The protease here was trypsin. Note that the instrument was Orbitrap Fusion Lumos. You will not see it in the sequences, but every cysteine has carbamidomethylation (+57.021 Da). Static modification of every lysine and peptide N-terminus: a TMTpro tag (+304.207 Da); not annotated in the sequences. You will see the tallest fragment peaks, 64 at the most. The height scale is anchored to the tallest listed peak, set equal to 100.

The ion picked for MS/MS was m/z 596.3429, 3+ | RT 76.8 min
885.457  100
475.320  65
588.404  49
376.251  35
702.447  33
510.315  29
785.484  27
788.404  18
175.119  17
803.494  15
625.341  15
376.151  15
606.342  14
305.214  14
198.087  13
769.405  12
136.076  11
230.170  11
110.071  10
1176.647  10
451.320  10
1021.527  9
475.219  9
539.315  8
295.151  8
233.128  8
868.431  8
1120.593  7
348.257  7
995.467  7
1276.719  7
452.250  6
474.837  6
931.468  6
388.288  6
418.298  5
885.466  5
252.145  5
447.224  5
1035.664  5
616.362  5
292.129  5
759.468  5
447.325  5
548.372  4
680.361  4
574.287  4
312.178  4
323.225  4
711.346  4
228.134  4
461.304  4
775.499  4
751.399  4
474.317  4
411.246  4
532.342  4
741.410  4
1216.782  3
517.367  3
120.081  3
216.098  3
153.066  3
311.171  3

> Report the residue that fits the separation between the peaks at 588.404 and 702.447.
The interval measures 114.043 and matches asparagine (N), residue mass 114.043.

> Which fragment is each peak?
ion	m/z
y1 +R	175.12
y2 +H	312.18
y3 +V	411.25
y4 +V	510.32
y5 +D	625.34
y6 +Y	788.40
y7 +P	885.46
b1 +A	376.25
b2 +V	475.32
b3 +I	588.40
b4 +N	702.45
b5 +T	803.49
y2-NH3	295.15
y7-NH3	868.43
b5-H2O	785.48
a1	348.26
a2	447.33
a5	775.50
int. NT-H2O	198.09
int. NT	216.10
int. IN	228.13
int. PYD	376.15
int. VPYD	475.22
int. PYDVV	574.29
int. PYDVVH	711.35
imm. H	110.07
imm. Y	136.08
cleaved tag	305.21

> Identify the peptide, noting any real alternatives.
AVINTVPYDVVHR [99%]

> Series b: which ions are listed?
b1, b2, b3, b4 and b5.

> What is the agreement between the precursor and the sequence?
The calculated m/z is 596.3427, so the error is +0.4 ppm.